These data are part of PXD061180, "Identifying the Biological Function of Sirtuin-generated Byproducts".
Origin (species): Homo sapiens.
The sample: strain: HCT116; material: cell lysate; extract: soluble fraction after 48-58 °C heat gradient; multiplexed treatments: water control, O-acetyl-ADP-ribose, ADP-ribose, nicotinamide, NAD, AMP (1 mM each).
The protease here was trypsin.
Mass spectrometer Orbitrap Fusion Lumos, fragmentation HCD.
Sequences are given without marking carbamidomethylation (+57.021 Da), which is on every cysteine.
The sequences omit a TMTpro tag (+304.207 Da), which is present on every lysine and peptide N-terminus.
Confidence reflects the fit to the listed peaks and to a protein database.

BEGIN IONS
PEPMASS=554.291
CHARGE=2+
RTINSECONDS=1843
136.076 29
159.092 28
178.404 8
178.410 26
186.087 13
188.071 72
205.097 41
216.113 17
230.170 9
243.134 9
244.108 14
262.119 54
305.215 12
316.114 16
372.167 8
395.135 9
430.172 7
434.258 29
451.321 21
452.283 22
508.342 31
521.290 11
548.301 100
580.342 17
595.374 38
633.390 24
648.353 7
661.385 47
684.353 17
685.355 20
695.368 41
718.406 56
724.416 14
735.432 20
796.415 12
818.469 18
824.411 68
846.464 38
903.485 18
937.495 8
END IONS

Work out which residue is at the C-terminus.
The residue is tryptophan (W).

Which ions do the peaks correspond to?
205.097: y1 +W
262.119: y2 +G
434.258: b1 +E
548.301: b2 +N
661.385: b3 +L
718.406: b4 +G
846.464: b5 +Q
903.485: b6 +G
244.108: y2-18
372.167: y3-18
430.172: y4-17
633.390: a3
818.469: a5
186.087: int(GQ)
159.092: imm. W
305.215: intact tag

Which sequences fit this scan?
ENLGQGW (high)

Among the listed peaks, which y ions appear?
y1 and y2.